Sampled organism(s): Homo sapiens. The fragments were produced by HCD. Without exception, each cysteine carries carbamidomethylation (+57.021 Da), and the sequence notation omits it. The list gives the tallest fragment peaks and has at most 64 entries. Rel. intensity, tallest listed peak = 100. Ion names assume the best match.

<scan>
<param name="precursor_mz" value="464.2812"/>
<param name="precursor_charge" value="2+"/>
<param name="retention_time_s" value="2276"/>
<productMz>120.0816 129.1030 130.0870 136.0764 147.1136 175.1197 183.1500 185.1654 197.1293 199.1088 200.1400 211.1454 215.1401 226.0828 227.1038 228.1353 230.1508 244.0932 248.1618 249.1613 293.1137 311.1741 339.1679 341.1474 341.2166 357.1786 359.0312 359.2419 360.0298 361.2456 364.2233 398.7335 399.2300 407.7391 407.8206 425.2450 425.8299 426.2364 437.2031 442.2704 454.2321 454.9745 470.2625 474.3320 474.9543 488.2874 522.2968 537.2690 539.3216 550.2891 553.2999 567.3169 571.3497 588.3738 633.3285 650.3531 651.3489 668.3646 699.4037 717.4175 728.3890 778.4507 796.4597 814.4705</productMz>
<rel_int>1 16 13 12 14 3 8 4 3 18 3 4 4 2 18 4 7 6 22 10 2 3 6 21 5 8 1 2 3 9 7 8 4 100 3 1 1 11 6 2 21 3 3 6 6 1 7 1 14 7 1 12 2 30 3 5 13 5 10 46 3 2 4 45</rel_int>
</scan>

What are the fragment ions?
mz,ion
147.1136,y1 +K
248.1618,y2 +T
361.2456,y3 +L
474.3320,y4 +L
588.3738,y5 +N
717.4175,y6 +E
814.4705,y7 +P
407.7391,y7(2+)
211.1454,b2 +LP
454.2321,b4 +EN
567.3169,b5 +L
129.1030,y1-18
130.0870,y1-17
230.1508,y2-18
571.3497,y5-17
699.4037,y6-18
796.4597,y7-18
398.7335,y7-18(2+)
399.2300,y7-17(2+)
437.2031,b4-17
550.2891,b5-17
183.1500,a2
426.2364,a4
539.3216,a5
197.1293,int. LT-18
199.1088,int. PE-28
200.1400,int. NL-28
215.1401,int. LT
226.0828,int. EN-18
227.1038,int. PE
228.1353,int. NL
244.0932,int. EN
339.1679,int. ENL-18
341.1474,int. PEN
357.1786,int. ENL
442.2704,int. NLLT
470.2625,int. ENLL
668.3646,int. PENLLT

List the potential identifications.
LPENLLTK
Chance of being right: 0.99

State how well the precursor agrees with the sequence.
The calculated m/z equals 464.2791; accordingly, the error equals +4.5 ppm.

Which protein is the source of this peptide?
RalA-binding protein 1 (RALBP1, Q15311), residues 274 to 281.